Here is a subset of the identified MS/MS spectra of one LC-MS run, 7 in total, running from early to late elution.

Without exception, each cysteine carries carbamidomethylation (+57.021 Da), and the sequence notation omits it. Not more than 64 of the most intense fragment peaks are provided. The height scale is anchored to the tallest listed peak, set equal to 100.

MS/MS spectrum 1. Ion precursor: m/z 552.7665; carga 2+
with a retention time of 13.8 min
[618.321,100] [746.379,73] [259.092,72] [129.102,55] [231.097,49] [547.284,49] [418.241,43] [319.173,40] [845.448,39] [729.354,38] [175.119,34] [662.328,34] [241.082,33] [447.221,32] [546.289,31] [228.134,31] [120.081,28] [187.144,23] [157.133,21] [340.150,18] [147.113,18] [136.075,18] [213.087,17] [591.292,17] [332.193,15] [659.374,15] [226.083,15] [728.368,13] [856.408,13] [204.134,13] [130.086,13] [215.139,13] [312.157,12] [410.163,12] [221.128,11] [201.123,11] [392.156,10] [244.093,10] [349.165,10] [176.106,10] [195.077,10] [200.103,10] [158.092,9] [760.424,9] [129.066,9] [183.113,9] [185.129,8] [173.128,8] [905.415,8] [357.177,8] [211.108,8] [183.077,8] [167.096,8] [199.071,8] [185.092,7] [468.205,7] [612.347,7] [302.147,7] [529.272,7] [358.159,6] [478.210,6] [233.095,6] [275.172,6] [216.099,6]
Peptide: EEVQAEVGSR isolated at M+1
Conf.: highly likely, 90%
Formula: C44H74N14O19; Calculated mass: 1102.5255 Da
Peak annotations: 618.321 y(6), 746.379 y(7), 259.092 b(2), 231.097 a(2), 547.284 y(5), 418.241 y(4), 319.173 y(3), 845.448 y(8), 729.354 y(7)-17, 175.119 y(1), 241.082 b(2)-18, 228.134 VQ internal, 340.150 b(3)-18, 728.368 y(7)-18, 200.103 QA internal, 158.092 y(1)-17, 357.177 EVQ internal, 468.205 b(4)-18, 302.147 y(3)-17, 529.272 y(5)-18, 358.159 b(3)

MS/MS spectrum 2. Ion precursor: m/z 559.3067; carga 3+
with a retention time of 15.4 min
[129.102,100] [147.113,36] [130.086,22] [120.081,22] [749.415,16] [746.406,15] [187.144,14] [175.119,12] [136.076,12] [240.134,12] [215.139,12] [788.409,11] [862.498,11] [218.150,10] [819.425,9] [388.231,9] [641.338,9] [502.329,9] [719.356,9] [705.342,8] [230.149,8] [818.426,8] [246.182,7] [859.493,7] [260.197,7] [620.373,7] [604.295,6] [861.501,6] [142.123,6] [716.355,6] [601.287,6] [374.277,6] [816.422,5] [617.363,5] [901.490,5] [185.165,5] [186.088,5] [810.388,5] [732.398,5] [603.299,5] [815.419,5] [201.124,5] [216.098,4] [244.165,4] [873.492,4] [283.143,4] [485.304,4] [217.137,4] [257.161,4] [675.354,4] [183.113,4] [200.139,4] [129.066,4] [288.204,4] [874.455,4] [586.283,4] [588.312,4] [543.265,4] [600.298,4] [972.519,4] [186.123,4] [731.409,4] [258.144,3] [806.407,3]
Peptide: ITKEDEVIEDQKVK isolated at M+2
Conf.: almost certain, 99%
Formula: C72H124N18O27; Calculated mass: 1672.8883 Da
Peak annotations: 129.102 y(1)-18, 147.113 y(1), 130.086 y(1)-17, 746.406 y(6), 187.144 a(2), 215.139 b(2), 502.329 y(4), 246.182 y(2), 859.493 y(7), 716.355 b(6), 374.277 y(3), 816.422 b(7) isotope, 617.363 y(5), 815.419 b(7), 485.304 y(4)-17

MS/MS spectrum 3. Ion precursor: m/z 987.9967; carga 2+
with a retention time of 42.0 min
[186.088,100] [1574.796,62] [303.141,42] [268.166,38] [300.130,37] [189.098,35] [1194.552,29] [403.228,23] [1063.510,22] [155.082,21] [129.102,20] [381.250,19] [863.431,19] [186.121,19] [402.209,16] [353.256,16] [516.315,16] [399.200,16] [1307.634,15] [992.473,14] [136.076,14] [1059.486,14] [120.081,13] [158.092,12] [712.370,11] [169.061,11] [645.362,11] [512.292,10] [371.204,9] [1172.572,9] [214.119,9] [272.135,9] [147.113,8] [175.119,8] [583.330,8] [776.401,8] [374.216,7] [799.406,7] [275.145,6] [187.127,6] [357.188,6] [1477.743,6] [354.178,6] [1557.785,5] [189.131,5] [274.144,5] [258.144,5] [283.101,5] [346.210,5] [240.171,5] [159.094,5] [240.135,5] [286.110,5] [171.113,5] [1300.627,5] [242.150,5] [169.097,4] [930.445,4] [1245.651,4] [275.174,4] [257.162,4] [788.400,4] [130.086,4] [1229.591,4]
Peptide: NANVPGLIMAESMELGAQK isolated at M+2
Conf.: almost certain, 99%
Formula: C83H141N23O28S2; Calculated mass: 1971.9758 Da
Peak annotations: 186.088 b(2), 1574.796 y(15), 268.166 PGL internal, 300.130 b(3), 1194.552 y(11), 403.228 y(4), 1063.510 y(10), 155.082 PG internal, 129.102 y(1)-18, 381.250 PGLI internal, 863.431 y(8), 516.315 y(5), 399.200 b(4), 1307.634 y(12), 992.473 y(9), 158.092 a(2), 169.061 b(2)-17, 645.362 y(6), 512.292 PGLIM internal, 371.204 a(4), 214.119 NV internal, 272.135 a(3), 147.113 y(1), 583.330 PGLIMA internal, 776.401 y(7), 1477.743 y(14), 258.144 y(2)-17, 283.101 b(3)-17, 346.210 y(3), 171.113 GL internal, 242.150 LGA internal, 275.174 y(2), 257.162 y(2)-18, 130.086 y(1)-17

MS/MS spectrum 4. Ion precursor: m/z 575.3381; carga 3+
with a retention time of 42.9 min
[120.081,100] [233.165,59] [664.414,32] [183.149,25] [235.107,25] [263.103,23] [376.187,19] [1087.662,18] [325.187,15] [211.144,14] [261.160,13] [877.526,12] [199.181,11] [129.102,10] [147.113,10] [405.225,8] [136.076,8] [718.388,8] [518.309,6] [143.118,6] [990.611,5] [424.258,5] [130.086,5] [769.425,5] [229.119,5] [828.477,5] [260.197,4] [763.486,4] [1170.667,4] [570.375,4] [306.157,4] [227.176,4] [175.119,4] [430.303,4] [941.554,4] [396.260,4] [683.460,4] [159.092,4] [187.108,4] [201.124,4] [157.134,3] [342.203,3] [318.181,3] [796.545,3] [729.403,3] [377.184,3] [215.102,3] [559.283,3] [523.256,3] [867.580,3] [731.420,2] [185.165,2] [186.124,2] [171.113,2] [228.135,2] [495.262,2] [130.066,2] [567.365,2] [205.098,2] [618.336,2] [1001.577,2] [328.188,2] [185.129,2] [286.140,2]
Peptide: FIDFLPLNVPHAVIK isolated at M+1
Conf.: almost certain, 99%
Formula: C85H131N19O19; Calculated mass: 1721.9869 Da
Peak annotations: 120.081 Imm-F, 233.165 a(2), 664.414 y(6), 183.149 LP-28 internal, 235.107 DF-28 internal, 263.103 DF internal, 376.187 b(3), 1087.662 y(10), 325.187 PLN internal, 211.144 LP internal, 261.160 b(2), 877.526 y(8), 129.102 y(1)-18, 147.113 y(1), 405.225 VPHA internal, 518.309 PHAVI internal, 143.118 AV-28 internal, 990.611 y(9), 424.258 PLNV internal, 130.086 y(1)-17, 229.119 ID internal, 260.197 y(2), 763.486 y(7), 306.157 PHA internal, 430.303 y(4), 201.124 ID-28 internal, 523.256 b(4), 171.113 AV internal, 228.135 LN internal, 495.262 a(4), 567.365 y(5)

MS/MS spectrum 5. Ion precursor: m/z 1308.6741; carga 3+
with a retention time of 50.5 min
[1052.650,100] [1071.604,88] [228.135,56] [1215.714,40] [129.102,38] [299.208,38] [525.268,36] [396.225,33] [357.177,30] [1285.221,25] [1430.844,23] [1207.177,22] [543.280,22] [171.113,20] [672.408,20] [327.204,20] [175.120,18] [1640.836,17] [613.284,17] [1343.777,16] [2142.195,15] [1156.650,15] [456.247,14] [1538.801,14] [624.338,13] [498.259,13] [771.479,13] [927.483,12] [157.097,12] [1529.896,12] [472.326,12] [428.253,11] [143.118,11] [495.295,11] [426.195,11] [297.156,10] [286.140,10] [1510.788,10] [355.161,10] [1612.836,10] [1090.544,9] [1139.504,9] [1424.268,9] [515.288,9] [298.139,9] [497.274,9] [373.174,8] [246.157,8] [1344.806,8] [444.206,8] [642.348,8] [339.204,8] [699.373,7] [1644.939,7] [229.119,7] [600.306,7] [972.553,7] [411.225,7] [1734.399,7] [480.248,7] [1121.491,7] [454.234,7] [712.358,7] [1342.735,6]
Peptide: VAGVESVGFGGDYDGVTGLPTGLEDVSKYPALVAELLAR isolated at M+2
Conf.: almost certain, 99%
Formula: C176H277N43O58; Calculated mass: 3921.0048 Da
Peak annotations: 1052.650 y(10), 1071.604 y(20)(2+), 228.135 b(3), 1215.714 y(11), 129.102 GV-28 internal, 299.208 a(4), 525.268 b(6)-18, 357.177 AGVE internal, 1285.221 y(25)(2+), 1430.844 y(13), 1207.177 y(23)(2+), 543.280 b(6), 171.113 b(2), 672.408 y(6), 327.204 b(4), 175.120 y(1), 1640.836 y(32)(2+), 613.284 PTGLED internal, 2142.195 y(20), 1156.650 y(22)(2+), 456.247 b(5), 1538.801 y(30)(2+), 624.338 b(7)-18, 498.259 PTGLE internal, 771.479 y(7), 157.097 GV internal, 472.326 y(4), 428.253 a(5), 143.118 a(2), 286.140 GVE internal, 1424.268 y(27)(2+), 515.288 a(6), 373.174 GVES internal, 246.157 y(2), 642.348 b(7), 699.373 b(8), 1644.939 y(15), 229.119 VE internal, 972.553 y(18)(2+), 1342.735 y(26)(2+)

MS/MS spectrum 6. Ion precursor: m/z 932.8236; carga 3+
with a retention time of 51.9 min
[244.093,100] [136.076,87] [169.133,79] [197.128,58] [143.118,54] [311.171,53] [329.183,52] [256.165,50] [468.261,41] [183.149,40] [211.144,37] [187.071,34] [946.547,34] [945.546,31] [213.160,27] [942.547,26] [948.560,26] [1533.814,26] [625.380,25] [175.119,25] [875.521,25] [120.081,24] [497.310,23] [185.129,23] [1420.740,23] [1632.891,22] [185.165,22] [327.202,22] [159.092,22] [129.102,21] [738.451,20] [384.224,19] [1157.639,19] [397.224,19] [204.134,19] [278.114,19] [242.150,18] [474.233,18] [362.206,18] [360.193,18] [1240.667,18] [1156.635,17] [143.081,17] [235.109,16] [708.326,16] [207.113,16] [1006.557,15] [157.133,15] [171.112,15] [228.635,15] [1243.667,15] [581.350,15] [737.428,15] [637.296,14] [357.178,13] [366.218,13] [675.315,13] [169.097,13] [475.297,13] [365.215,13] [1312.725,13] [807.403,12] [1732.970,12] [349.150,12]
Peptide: ADGIPVYNYAVVIDDALMHITHVIR isolated at M+1
Conf.: highly likely, 90%
Formula: C127H199N33O36S; Calculated mass: 2794.4476 Da
Peak annotations: 244.093 b(3), 136.076 Imm-Y, 329.183 a(4), 187.071 b(2), 1533.814 y(13), 625.380 y(5), 175.119 y(1), 875.521 y(7), 1420.740 y(12), 1632.891 y(14), 738.451 y(6), 474.233 PVYN internal, 360.193 PVY internal, 1006.557 y(8), 637.296 PVYNY internal, 357.178 b(4), 349.150 NYA internal

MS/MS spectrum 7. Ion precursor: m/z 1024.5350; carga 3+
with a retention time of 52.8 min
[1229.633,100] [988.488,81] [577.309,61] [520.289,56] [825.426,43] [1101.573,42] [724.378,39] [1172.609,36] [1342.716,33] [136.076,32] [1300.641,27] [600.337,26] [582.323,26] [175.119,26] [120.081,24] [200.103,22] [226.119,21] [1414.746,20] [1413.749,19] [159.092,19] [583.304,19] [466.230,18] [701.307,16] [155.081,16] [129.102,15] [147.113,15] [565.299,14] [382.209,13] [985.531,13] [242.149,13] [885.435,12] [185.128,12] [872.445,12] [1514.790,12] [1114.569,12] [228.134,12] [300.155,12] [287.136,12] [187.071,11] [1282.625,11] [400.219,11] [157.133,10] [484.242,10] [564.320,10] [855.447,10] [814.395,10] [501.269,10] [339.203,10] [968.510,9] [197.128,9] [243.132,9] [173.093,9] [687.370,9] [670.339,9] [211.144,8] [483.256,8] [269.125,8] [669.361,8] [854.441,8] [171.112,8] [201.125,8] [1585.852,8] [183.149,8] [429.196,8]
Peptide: QASLTVSGQLEGELAATALGAIYTFGPTFR isolated at M+2
Conf.: almost certain, 99%
Formula: C138H217N35O44; Calculated mass: 3068.5819 Da
Peak annotations: 1229.633 y(11), 988.488 y(8), 577.309 y(5), 520.289 y(4), 825.426 y(7), 1101.573 y(9), 724.378 y(6), 1172.609 y(10), 1342.716 y(12), 136.076 Imm-Y, 1300.641 b(13), 600.337 b(6), 582.323 b(6)-18, 175.119 y(1), 120.081 Imm-F, 200.103 b(2), 583.304 b(6)-17, 155.081 GP internal, 382.209 b(4)-18, 985.531 b(10), 242.149 QL internal, 185.128 LA internal, 872.445 b(9), 1514.790 y(14), 1114.569 b(11), 300.155 LEG internal, 287.136 b(3), 187.071 EG internal, 1282.625 b(13)-18, 400.219 b(4), 157.133 LA-28 internal, 484.242 b(5)-17, 855.447 b(9)-18 isotope, 501.269 b(5), 968.510 b(10)-17, 243.132 LE internal, 173.093 AT internal, 687.370 b(7), 670.339 b(7)-17, 483.256 b(5)-18, 269.125 b(3)-18, 669.361 b(7)-18, 854.441 b(9)-18, 171.112 LG internal, 201.125 SL internal, 1585.852 y(15), 429.196 LEGE internal

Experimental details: The digesting enzyme was trypsin. The instrument in this experiment was Q Exactive HF; ions were fragmented by HCD.